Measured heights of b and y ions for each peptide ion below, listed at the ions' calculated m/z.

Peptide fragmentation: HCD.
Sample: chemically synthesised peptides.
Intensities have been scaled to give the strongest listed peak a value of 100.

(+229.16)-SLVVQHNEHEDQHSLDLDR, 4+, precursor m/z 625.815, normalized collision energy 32
BEGIN PEAKS
175.119 [45] <y1>
317.202 [6] <b1>
403.230 [32] <y3>
428.220 [28] <y7++>
430.286 [15] <b2>
447.274 [8] <b6++>
468.247 [3] <b10+++>
492.249 [10] <y8++>
504.295 [21] <b7++>
506.590 [20] <b11+++>
518.257 [31] <y4>
529.355 [55] <b3>
549.276 [5] <b12+++>
568.817 [24] <b8++>
582.259 [15] <y14+++>
594.962 [13] <b13+++>
623.973 [16] <b14+++>
628.423 [38] <b4>
631.341 [39] <y5>
637.346 [13] <b9++>
682.813 [21] <y11++>
700.010 [14] <b16+++>
701.867 [16] <b10++>
718.373 [100] <y6>
747.334 [9] <y12++>
756.482 [52] <b5>
759.381 [95] <b11++>
776.047 [8] <b18+++>
804.356 [27] <y13++>
823.410 [55] <b12++>
855.432 [14] <y7>
872.885 [26] <y14++>
893.541 [8] <b6>
1098.517 [7] <y9>
END PEAKS

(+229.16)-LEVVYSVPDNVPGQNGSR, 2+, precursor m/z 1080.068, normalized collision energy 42
BEGIN PEAKS
175.119 [9] <y1>
319.172 [3] <y3>
343.254 [30] <b1>
433.215 [4] <y4>
472.297 [100] <b2>
571.365 [55] <b3>
618.295 [3] <y6>
670.434 [37] <b4>
715.348 [25] <y7>
814.417 [6] <y8>
833.497 [17] <b5>
920.529 [15] <b6>
928.460 [37] <y9>
1140.539 [14] <y11>
1239.608 [3] <y12>
1326.640 [3] <y13>
1489.703 [6] <y14>
END PEAKS

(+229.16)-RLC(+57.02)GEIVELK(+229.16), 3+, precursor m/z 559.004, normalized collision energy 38
BEGIN PEAKS
193.639 [4] <b1++>
245.184 [2] <y2++>
330.197 [2] <b3++>
358.707 [5] <b4++>
376.276 [52] <y1>
386.271 [3] <b1>
423.229 [100] <b5++>
479.771 [40] <b6++>
489.360 [48] <y2>
499.355 [1] <b2>
529.305 [27] <b7++>
593.826 [32] <b8++>
618.402 [45] <y3>
650.368 [4] <b9++>
659.386 [3] <b3>
717.471 [22] <y4>
830.555 [4] <y5>
845.450 [15] <b5>
958.534 [7] <b6>
1057.603 [2] <b7>
1186.645 [4] <b8>
END PEAKS

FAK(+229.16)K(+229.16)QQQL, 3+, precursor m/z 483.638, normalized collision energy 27
BEGIN PEAKS
132.102 [6] <y1>
219.113 [9] <b2>
260.160 [12] <y2>
288.689 [9] <b3++>
388.219 [3] <y3>
467.318 [65] <b4++>
531.347 [87] <b5++>
576.371 [16] <b3>
595.377 [100] <b6++>
615.900 [20] <y6++>
651.419 [7] <y7++>
659.406 [16] <b7++>
END PEAKS

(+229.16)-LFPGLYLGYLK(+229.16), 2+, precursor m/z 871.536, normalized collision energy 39
BEGIN PEAKS
343.254 [100] <b1>
376.276 [36] <y1>
489.360 [21] <y2>
490.323 [66] <b2>
587.375 [2] <b3>
626.879 [1] <y9++>
644.397 [10] <b4>
652.423 [12] <y3>
700.413 [1] <y10++>
709.445 [34] <y4>
757.481 [13] <b5>
822.529 [18] <y5>
920.544 [11] <b6>
985.592 [14] <y6>
1033.628 [6] <b7>
1090.650 [5] <b8>
1098.676 [4] <y7>
1155.698 [7] <y8>
1252.750 [32] <y9>
1366.797 [2] <b10>
1399.819 [9] <y10>
END PEAKS

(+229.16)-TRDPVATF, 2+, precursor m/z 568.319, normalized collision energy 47
BEGIN PEAKS
166.086 [100] <y1>
267.134 [48] <y2>
331.218 [26] <b1>
350.203 [52] <b4++>
399.737 [42] <b5++>
435.256 [19] <b6++>
485.780 [3] <b7++>
487.319 [29] <b2>
534.292 [3] <y5>
602.346 [35] <b3>
699.399 [10] <b4>
798.467 [19] <b5>
869.504 [6] <b6>
END PEAKS

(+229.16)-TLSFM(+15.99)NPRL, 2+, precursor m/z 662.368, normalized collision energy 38
BEGIN PEAKS
132.102 [2] <y1>
288.203 [10] <y2>
331.218 [100] <b1>
385.256 [70] <y3>
444.302 [60] <b2>
497.263 [11] <y8++>
499.299 [26] <y4>
531.334 [79] <b3>
596.821 [21] <b8++>
646.334 [7] <y5>
678.402 [76] <b4>
825.438 [21] <b5>
880.435 [12] <y7>
939.481 [21] <b6>
993.519 [11] <y8>
END PEAKS

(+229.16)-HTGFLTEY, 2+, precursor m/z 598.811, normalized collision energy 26
BEGIN PEAKS
182.081 [22] <y1>
311.124 [12] <y2>
336.687 [32] <b4++>
367.229 [12] <b1>
393.229 [43] <b5++>
412.171 [15] <y3>
443.753 [42] <b6++>
468.277 [6] <b2>
508.274 [66] <b7++>
525.298 [15] <b3>
672.367 [86] <b4>
785.451 [100] <b5>
886.498 [52] <b6>
1015.541 [22] <b7>
END PEAKS

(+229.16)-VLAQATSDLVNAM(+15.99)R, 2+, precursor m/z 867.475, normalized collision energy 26
BEGIN PEAKS
175.119 [26] <y1>
322.154 [3] <y2>
329.239 [100] <b1>
393.191 [6] <y3>
442.323 [64] <b2>
507.234 [13] <y4>
513.360 [56] <b3>
606.303 [6] <y5>
641.418 [44] <b4>
703.359 [2] <y13++>
712.456 [33] <b5>
719.387 [55] <y6>
813.503 [22] <b6>
921.446 [9] <y8>
1015.562 [62] <b8>
1022.494 [14] <y9>
1093.531 [17] <y10>
1128.646 [10] <b9>
1221.589 [14] <y11>
1227.715 [16] <b10>
1292.626 [17] <y12>
1405.710 [26] <y13>
1412.795 [4] <b12>
END PEAKS

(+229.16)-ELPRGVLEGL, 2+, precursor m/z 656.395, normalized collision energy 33
BEGIN PEAKS
132.102 [10] <y1>
189.123 [13] <y2>
318.166 [6] <y3>
359.213 [12] <b1>
391.740 [6] <b5++>
431.250 [5] <y4>
441.274 [19] <b6++>
472.297 [10] <b2>
497.816 [33] <b7++>
562.337 [100] <b8++>
590.848 [37] <b9++>
725.451 [2] <b4>
782.472 [3] <b5>
840.494 [8] <y8>
881.541 [12] <b6>
953.578 [7] <y9>
994.625 [8] <b7>
1123.667 [4] <b8>
1180.689 [3] <b9>
END PEAKS

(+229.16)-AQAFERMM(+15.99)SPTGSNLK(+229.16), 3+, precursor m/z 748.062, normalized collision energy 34
BEGIN PEAKS
301.207 [33] <b1>
376.276 [100] <y1>
429.266 [33] <b2>
466.761 [33] <b6++>
489.360 [33] <y2>
500.303 [17] <b3>
590.316 [17] <y9++>
647.371 [17] <b4>
690.435 [17] <y4>
776.414 [33] <b5>
945.557 [50] <y7>
END PEAKS

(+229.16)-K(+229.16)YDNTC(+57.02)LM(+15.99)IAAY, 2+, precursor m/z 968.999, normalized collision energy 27
BEGIN PEAKS
182.081 [2] <y1>
253.118 [3] <y2>
324.155 [1] <y3>
437.239 [1] <y4>
584.275 [2] <y5>
587.428 [2] <b1>
620.823 [7] <b6++>
677.365 [23] <b7++>
750.883 [100] <b8++>
807.425 [72] <b9++>
842.944 [91] <b10++>
865.518 [9] <b3>
878.462 [51] <b11++>
979.561 [1] <b4>
1080.609 [2] <b5>
1240.640 [2] <b6>
1353.724 [3] <b7>
1500.759 [2] <b8>
END PEAKS